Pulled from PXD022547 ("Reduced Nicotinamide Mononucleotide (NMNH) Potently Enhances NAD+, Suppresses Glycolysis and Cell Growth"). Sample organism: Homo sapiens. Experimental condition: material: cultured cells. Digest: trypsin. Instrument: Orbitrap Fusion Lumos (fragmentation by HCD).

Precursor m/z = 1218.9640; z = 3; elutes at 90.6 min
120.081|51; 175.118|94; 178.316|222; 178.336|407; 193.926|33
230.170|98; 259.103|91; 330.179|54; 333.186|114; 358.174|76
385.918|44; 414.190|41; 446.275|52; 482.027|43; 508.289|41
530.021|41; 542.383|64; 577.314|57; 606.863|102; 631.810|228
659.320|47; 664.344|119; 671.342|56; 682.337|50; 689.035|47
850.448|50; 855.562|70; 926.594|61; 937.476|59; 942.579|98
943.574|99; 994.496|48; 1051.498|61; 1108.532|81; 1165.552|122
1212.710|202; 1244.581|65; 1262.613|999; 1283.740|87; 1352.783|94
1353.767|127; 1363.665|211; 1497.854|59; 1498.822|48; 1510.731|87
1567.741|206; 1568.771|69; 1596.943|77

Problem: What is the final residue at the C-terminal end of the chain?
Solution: Residue: arginine (R).

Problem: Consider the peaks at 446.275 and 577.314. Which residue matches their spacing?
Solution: Taking the difference yields 131.039, in agreement with methionine (M), residue mass 131.040.

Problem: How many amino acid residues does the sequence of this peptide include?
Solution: Residues: 36.

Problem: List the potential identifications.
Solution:
#1 SGNVAELALK(tmt)ATLVESSTSGFTPGGGGSSVSMIASR (confidence 0.99)

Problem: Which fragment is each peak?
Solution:
175.118: y1
333.186: y3
446.275: y4
577.314: y5
664.344: y6
850.448: y8
937.476: y9
994.496: y10
1108.532: y12
1165.552: y13
1262.613: y14
631.810: y14^2
1363.665: y15
682.337: y15^2
1510.731: y16
1567.741: y17
259.103: b3
358.174: b4
671.342: b7
1212.710: b10
606.863: b10^2
1283.740: b11
1497.854: b13
1596.943: b14
1244.581: y14-18
330.179: a4
542.383: ALK(tmt) internal
120.081: imm(F)
230.170: cleaved tag

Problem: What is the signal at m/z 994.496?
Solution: m/z 994.496 is assigned as y10, that is, the last 10 residues (GSSVSMIASR), charge 1+.

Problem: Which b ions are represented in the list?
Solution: b3, b4, b7, b10, b11, b13 and b14.

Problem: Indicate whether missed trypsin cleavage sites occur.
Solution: Yes, 1: after K10.

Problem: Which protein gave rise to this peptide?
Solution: Nuclear autoantigenic sperm protein (NASP, P49321), residues 662 to 697.